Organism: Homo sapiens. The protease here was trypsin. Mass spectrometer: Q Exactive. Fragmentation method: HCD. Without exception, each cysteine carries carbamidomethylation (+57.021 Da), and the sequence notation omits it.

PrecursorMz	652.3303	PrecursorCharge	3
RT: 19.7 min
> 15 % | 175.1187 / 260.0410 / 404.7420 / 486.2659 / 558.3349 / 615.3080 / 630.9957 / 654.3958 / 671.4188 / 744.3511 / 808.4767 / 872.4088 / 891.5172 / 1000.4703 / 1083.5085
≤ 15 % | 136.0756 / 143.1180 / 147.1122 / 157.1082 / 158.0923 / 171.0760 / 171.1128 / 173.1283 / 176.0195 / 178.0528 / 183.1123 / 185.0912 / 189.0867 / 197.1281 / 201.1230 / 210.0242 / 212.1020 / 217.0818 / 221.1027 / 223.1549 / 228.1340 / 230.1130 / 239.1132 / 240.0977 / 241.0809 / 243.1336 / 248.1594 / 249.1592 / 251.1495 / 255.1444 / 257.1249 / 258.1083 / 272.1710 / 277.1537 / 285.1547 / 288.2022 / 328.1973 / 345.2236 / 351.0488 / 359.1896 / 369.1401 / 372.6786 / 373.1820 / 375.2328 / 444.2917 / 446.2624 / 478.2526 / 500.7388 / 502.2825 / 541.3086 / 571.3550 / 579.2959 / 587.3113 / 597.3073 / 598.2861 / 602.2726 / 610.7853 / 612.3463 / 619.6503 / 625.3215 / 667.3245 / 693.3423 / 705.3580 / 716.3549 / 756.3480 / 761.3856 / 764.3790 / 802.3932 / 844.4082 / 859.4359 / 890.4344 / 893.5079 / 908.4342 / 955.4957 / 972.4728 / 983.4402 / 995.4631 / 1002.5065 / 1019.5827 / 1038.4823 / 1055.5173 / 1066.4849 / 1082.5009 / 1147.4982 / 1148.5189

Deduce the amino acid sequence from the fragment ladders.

The precursor appears at m/z 652.3303 with charge 3+; its neutral mass is 1953.969 Da.

y ions read from the C-terminal end; the starting point is water plus a proton (19.018):
y1 175.1187: +156.1009 = R
y2 288.2022: +113.0835 = L/I
y3 345.2236: +57.0214 = G
y4 444.2917: +99.0681 = V
y5 558.3349: +114.0432 = N
y6 671.4188: +113.0839 = L/I
y7 808.4767: +137.0579 = H
Delta mass, final y ion to intact peptide (MH+): 1146.50 = residues left unassigned

Beginning at a proton (1.007), read the b ions from the N-terminus:
b? 373.1820: +372.1747 = maybe W + W
b? 486.2659: +113.0839 = L/I
b? 615.3080: +129.0421 = E
b? 744.3511: +129.0431 = E
b? 872.4088: +128.0577 = Q
b? 1000.4703: +128.0615 = Q
b? 1147.4982: +147.0279 = M(+15.99)

Putting the steps together: [372.1747]LEEQQM[Oxidation]HLNVGLR. This is not a full sequence. Read L as L or I.

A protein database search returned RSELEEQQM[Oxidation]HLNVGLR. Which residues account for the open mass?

372.1747 = RSE (calculated 372.176)
The whole peptide comes to 1953.969 Da, against 1953.969 measured.

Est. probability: 0.99
Peaks accounted for:
y1 175.1187
y2 288.2022
y3 345.2236
y4 444.2917
y5 558.3349
y6 671.4188
y7 808.4767
y7 2+ 404.7420
b3 373.1820
b4 486.2659
b5 615.3080
b6 744.3511
b6 2+ 372.6786
b7 872.4088
b8 1000.4703
b8 2+ 500.7388
b9 1147.4982
b12 2+ 756.3480
y1-H2O 157.1082
y1-NH3 158.0923
y3-NH3 328.1973
y5-NH3 541.3086
y6-NH3 654.3958
y8-CH4SO 891.5172
b5-NH3 598.2861
b8-NH3 983.4402
b9-CH4SO 1083.5085
a5 587.3113
a6 716.3549
a7 844.4082
a8 972.4728
precursor-CH4SO 3+ 630.9957
internal GL-CO 143.1180
internal GL 171.1128
internal SE-CO 189.0867
internal SE 217.0818
internal HL-CO 223.1549
internal LN 228.1340
internal EQ-CO 230.1130
internal EQ-H2O 240.0977
internal EL 243.1336
internal HL 251.1495
internal QQ 257.1249
internal EQ 258.1083